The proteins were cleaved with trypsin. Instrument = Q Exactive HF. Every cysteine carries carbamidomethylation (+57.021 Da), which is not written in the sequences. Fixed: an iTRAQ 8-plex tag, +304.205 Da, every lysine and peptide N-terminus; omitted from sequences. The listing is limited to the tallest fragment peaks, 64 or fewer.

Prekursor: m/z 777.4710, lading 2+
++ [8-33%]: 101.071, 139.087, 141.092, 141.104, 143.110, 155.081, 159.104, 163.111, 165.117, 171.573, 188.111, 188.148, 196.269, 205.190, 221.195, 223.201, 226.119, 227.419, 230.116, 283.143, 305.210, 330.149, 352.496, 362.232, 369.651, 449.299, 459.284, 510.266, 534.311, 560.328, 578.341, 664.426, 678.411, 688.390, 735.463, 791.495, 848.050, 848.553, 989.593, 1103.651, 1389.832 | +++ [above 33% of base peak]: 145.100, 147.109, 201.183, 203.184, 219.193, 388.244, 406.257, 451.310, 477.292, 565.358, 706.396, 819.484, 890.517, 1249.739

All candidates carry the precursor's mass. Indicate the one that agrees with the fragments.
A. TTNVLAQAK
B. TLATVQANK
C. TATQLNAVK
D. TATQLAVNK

Best fit: D

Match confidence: almost certain
Assignments:
immonium Q	101.071
whole tag	305.210
b1	406.257
a2	449.299
y1	451.310
b2-H2O	459.284
b2	477.292
b3-H2O	560.328
y2	565.358
b3	578.341
y3	664.426
b4-H2O	688.390
b4	706.396
y4	735.463
b5	819.484
y5	848.553
b6	890.517
b7	989.593